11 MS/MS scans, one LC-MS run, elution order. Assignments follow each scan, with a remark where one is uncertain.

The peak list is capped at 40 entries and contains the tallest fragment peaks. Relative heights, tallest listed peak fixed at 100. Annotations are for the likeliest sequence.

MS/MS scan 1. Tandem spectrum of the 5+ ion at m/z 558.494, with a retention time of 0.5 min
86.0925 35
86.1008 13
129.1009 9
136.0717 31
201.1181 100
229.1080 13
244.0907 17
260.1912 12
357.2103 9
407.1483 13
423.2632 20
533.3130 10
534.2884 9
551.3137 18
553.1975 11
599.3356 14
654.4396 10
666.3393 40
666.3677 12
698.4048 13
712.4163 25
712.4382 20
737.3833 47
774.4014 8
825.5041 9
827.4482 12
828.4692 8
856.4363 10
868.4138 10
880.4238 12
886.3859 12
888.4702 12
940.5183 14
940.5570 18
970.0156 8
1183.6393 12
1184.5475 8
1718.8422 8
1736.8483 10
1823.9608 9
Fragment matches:
mz,ion
423.2632,y3 +YIK
551.3137,y4 +Q
666.3393,y5 +D
737.3833,y6 +A
1183.6393,y10
868.4138,y15++
698.4048,b6
827.4482,b7 +E
940.5183,b8 +L
888.4702,b16++
129.1009,y1-H2O
534.2884,y4-NH3
357.2103,LDK internal
Suggested sequence: DILDKIELIGN(+0.98)ENHGLYLADQYIK
Match probability: 45%
Alternatives: DILDKIELIGNEN(+0.98)HGLYLADQYIK (35%); something else (20%)
Too few site-determining ions to place the modification firmly.
Observed mass: 2787.434 Da

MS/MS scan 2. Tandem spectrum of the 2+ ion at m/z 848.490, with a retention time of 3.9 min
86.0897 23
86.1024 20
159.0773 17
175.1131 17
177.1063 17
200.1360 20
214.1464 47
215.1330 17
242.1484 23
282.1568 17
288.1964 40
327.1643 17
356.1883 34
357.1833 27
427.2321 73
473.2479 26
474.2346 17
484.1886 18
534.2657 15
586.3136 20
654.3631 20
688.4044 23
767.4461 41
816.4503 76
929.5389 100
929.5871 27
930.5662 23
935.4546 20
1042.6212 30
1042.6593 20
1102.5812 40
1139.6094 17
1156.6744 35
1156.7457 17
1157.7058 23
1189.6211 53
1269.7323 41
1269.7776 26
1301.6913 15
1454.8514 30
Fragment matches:
mz,ion
688.4044,y6
816.4503,y8 +GA
929.5389,y9 +L
1042.6212,y10 +L
1156.6744,y11 +N
1269.7323,y12 +L
1454.8514,y14 +NA
242.1484,b2 +(+57.02)-AL
356.1883,b3 +N
427.2321,b4 +A
654.3631,b6 +LN
767.4461,b7 +L
159.0773,AS internal
Suggested sequence: (+57.02)-ALNALNLLGASALELR
Match probability: 35%
Alternatives: (+57.02)-ALNALNIIGASALELR (35%); something else (30%)
The sequence fits with Ile and with Leu.
Observed mass: 1694.965 Da

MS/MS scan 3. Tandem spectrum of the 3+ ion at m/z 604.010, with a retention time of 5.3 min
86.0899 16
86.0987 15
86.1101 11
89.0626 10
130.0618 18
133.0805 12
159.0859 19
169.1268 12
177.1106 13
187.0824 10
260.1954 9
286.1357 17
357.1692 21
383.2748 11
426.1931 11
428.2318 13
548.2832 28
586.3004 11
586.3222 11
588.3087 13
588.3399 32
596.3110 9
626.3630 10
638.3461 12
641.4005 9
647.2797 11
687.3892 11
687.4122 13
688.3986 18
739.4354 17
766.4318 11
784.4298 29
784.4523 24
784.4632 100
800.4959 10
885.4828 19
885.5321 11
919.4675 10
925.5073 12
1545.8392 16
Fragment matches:
mz,ion
260.1954,y2 +LK
588.3399,y6
687.4122,y7 +V
784.4523,y8 +P
739.4354,b8
925.5073,b9 +W
766.4318,y8-H2O
428.2318,GLAW internal
86.0987,Imm-L/I
Suggested sequence: IGIVN(+0.98)GLAWTPVGGDVLK
Match probability: 75%
Alternatives: something else (25%)
Observed mass: 1809.008 Da

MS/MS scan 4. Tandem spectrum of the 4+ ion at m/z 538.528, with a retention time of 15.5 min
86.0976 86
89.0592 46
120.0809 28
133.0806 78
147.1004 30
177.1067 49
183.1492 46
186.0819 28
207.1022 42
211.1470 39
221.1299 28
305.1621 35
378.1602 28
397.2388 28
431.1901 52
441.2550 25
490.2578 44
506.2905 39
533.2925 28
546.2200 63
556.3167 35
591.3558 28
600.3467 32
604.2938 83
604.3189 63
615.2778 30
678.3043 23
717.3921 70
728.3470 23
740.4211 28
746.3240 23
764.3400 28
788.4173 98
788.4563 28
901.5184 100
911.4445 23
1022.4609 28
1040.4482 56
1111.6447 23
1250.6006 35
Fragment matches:
mz,ion
490.2578,y5
604.2938,y6 +N
717.3921,y7 +L
788.4173,y8 +A
901.5184,y9 +L
1111.6447,y11 +PI
556.3167,y11++
764.3400,b7
1040.4482,b9 +FE
1250.6006,b11 +PI
431.1901,b4-H2O
546.2200,b5-H2O
746.3240,b7-H2O
1022.4609,b9-H2O
378.1602,VYD internal
86.0976,Imm-L/I
120.0809,Imm-F
Suggested sequence: EGVYDLSFEPILALNANASK
Match probability: 90%
Alternatives: none found
Modifications: none
Formula: C97H151N23O32
Theoretical neutral mass: 2150.0895 Da
Observed mass: 2150.083 Da

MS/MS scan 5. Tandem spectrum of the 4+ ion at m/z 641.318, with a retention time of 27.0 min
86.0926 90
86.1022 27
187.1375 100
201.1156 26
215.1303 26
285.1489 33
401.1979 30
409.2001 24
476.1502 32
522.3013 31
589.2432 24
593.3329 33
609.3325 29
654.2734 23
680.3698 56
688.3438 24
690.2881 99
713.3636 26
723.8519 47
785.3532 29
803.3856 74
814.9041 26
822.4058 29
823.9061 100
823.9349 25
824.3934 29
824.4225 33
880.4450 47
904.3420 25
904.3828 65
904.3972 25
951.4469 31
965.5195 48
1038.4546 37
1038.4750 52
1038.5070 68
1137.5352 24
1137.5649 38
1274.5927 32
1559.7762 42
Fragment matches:
mz,ion
822.4058,y15++
1137.5352,y21++
401.1979,b4
690.2881,b7 +SSD
803.3856,b8 +I
904.3972,y8-NH3
785.3532,b8-H2O
Suggested sequence: TLADSSDILNIATHVSETAMNLDK at M+3
Match probability: 30%
Alternatives: TLADSSDILNIATHVSETAMN(+0.98)LDK at M+2 (10%); something else (60%)
A deamidated peptide is hard to tell from a heavier isotope of the unmodified one.
Observed mass: 2561.243 Da (M+3 peak)

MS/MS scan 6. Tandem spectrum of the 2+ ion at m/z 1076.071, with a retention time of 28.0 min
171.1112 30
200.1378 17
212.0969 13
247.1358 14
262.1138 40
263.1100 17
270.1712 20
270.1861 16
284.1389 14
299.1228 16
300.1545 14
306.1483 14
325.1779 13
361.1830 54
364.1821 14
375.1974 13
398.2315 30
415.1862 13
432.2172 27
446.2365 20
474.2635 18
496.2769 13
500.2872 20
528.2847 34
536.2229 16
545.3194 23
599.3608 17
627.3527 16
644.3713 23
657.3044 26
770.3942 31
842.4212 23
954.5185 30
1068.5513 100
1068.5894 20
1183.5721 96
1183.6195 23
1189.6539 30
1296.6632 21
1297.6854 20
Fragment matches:
mz,ion
657.3044,y5
770.3942,y6 +I
954.5185,y8 +LA
1068.5513,y9 +N
1183.5721,y10 +N(+0.98)
1296.6632,y11 +L
171.1112,b2 +VA
270.1861,b3 +V
644.3713,b6 +FNL
627.3527,b6-NH3
Suggested sequence: VAVFNLPNLN(+0.98)NLAITSYMR
Match probability: 75%
Alternatives: something else (25%)
Observed mass: 2150.127 Da

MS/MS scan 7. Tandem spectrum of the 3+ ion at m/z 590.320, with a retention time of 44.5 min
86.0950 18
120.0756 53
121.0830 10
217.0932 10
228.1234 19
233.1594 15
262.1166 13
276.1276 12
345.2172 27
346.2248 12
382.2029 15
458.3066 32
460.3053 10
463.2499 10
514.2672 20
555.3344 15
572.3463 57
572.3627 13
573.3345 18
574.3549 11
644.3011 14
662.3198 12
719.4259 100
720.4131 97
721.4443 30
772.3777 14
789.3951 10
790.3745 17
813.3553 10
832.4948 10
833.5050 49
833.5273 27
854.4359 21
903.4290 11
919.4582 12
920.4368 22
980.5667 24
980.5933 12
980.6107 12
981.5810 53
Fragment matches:
mz,ion
458.3066,y4
572.3463,y5 +N
719.4259,y6 +F
832.4948,y7 +L
514.2672,b5
789.3951,b7 +FQ
555.3344,y5-NH3
382.2029,b4-H2O
644.3011,b6-NH3
772.3777,b7-NH3
86.0950,Imm-L/I
833.5050,y7 iso1
Suggested sequence: INTANFQFLFNLGLR at M+1
Match probability: 45%
Alternatives: IN(+0.98)TANFQFLFNLGLR (15%); INTAN(+0.98)FQFLFNLGLR (10%); INTANFQ(+0.98)FLFNLGLR (5%); something else (25%)
Observed mass: 1767.938 Da (M+1 peak)

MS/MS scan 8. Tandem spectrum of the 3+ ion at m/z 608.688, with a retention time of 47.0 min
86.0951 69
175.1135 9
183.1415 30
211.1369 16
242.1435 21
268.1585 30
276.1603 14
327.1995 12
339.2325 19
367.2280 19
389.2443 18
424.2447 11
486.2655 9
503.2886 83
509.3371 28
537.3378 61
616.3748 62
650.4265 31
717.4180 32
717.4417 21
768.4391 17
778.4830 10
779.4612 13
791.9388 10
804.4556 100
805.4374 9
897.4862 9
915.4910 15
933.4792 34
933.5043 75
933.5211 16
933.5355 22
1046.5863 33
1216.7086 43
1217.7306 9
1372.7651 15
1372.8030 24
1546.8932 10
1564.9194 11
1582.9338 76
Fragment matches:
mz,ion
389.2443,y3 +LTR
503.2886,y4 +N
616.3748,y5 +I
717.4180,y6 +T
804.4556,y7 +S
933.5043,y8 +E
1046.5863,y9 +I
1216.7086,y11 +GL
1372.7651,y13 +GV
1582.9338,y15 +PI
778.4830,b9
486.2655,y4-NH3
915.4910,y8-H2O
1564.9194,y15-H2O
327.1995,IGVG internal
537.3378,PIGVGL internal
86.0951,Imm-L/I
Suggested sequence: GAIPIGVGLIESTINLTR
Match probability: 75%
Alternatives: something else (25%)
Observed mass: 1823.042 Da

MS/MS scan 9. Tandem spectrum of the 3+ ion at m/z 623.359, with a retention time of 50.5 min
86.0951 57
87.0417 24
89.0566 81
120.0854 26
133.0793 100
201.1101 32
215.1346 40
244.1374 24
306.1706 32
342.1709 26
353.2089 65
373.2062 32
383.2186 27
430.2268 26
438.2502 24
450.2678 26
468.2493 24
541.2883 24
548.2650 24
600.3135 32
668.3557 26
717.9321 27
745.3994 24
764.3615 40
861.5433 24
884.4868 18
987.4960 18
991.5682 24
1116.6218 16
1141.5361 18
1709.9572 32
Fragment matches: none made
Suggested sequence: unassigned
Observed mass: 1867.055 Da

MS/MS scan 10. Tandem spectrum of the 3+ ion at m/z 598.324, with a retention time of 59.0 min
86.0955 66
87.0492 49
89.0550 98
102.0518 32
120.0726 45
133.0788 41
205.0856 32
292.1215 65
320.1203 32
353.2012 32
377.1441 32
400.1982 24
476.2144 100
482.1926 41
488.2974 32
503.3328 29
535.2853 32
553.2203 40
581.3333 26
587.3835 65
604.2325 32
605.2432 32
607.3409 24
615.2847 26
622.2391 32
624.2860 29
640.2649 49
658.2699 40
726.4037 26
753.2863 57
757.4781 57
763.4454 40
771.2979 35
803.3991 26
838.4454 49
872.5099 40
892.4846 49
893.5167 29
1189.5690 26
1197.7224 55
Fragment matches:
mz,ion
587.3835,y5
757.4781,y7 +GI
872.5099,y8 +D
320.1203,b2 +(+57.02)-DF
377.1441,b3 +G
476.2144,b4 +V
1189.5690,b11-NH3
86.0955,Imm-L/I
Suggested sequence: (+57.02)-DFGVFINADGIDVLIK
Match probability: 35%
Alternatives: D(+57.02)FGVFINADGIDVLIK (5%); something else (60%)
Too few site-determining ions to place the modification firmly.
Observed mass: 1791.950 Da

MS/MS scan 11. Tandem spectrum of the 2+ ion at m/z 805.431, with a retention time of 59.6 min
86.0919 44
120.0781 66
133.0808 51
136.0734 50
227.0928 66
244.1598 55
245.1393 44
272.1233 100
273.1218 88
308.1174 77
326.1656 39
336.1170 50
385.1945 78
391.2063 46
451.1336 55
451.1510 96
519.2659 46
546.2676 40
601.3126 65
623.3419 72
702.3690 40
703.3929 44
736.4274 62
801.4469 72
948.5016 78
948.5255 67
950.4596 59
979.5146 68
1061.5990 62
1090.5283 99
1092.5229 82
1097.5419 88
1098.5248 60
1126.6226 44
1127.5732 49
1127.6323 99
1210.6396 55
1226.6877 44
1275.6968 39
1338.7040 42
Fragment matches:
mz,ion
623.3419,y5
736.4274,y6 +I
979.5146,y8 +N(+0.98)Q
272.1233,b3 +DGV
Suggested sequence: DGVLVFN(+0.98)QISEFLK
Match probability: 40%
Alternatives: DGVLVFNQ(+0.98)ISEFLK (15%); something else (45%)
Too few site-determining ions to place the modification firmly.
Observed mass: 1608.847 Da

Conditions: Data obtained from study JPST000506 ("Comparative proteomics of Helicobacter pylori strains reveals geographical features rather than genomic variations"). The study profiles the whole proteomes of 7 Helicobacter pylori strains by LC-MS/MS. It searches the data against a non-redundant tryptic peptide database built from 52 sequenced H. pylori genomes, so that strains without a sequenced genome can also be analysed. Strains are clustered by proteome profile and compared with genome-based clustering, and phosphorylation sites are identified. Sample details: organism: Helicobacter pylori. The proteins underwent trypsin digestion.